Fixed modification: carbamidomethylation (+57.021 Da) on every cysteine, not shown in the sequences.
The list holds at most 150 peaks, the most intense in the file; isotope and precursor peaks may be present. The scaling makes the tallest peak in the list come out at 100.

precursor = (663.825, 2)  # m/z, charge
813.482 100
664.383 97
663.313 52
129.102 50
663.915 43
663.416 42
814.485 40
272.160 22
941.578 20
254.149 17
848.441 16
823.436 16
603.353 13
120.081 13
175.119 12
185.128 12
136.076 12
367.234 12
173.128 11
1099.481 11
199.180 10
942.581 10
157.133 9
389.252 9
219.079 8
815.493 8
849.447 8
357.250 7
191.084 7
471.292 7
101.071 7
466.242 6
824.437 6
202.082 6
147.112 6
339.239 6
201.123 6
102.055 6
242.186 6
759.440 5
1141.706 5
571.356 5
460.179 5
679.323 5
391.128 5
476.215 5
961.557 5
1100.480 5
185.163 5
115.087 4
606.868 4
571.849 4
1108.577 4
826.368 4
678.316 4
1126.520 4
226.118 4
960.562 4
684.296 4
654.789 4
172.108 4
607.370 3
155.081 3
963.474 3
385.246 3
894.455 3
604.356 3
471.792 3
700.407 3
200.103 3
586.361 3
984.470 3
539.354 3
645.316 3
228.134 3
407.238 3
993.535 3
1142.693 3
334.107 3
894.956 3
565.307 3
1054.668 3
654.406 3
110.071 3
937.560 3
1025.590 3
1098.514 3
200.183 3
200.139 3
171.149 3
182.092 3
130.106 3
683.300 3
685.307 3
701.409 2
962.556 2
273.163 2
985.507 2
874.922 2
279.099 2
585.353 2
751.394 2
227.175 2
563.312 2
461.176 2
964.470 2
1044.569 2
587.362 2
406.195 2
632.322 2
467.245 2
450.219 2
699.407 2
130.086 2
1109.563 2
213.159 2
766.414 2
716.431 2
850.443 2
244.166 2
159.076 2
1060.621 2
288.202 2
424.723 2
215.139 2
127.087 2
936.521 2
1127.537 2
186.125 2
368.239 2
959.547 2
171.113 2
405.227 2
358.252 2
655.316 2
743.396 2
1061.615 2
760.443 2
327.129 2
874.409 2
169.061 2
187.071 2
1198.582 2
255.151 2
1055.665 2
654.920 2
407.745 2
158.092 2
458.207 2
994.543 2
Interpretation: M[+15.9949]ADGIGYPVM[+15.9949]LK - 90%
Molecular formula: C58H95N13O18S2
Calculated mass: 1325.6359 Da
Explained intensity: 17%
Order not shown by the fragments: M1-A2, P8-V9, M10-L11
Matched peaks: 129.10 -> y1-H2O, 130.09 -> y1-NH3, 130.11 -> y1-H2O isotope, 136.08 -> immonium Y, 147.11 -> y1, 155.08 -> b2-CH4SO, 191.08 -> a2, 219.08 -> b2, 242.19 -> y2-H2O, 327.13 -> b4-CH4SO, 334.11 -> b3, 391.13 -> b4, 407.24 -> y3, 539.35 -> y5-CH4SO, 603.35 -> y5, 604.36 -> y5 isotope, 655.32 -> precursor-NH3++, 759.44 -> y7-CH4SO, 760.44 -> y7-CH4SO isotope, 766.41 -> y6, 823.44 -> y7, 824.44 -> y7 isotope, 936.52 -> y8, 993.54 -> y9, 994.54 -> y9 isotope, 1044.57 -> y10-CH4SO, 1108.58 -> y10
Further peaks fit a co-eluting peptide: LASIKPLVDLTR/2 at m/z 663.41, with 175.12 -> y1, 185.13 -> b2, 272.16 -> b3, 385.25 -> b4, 389.25 -> y3, 716.43 -> y6, 813.48 -> y7, 941.58 -> y8

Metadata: Enzyme: trypsin. The measurements used Orbitrap Exploris 480 as the mass spectrometer and HCD for fragmentation.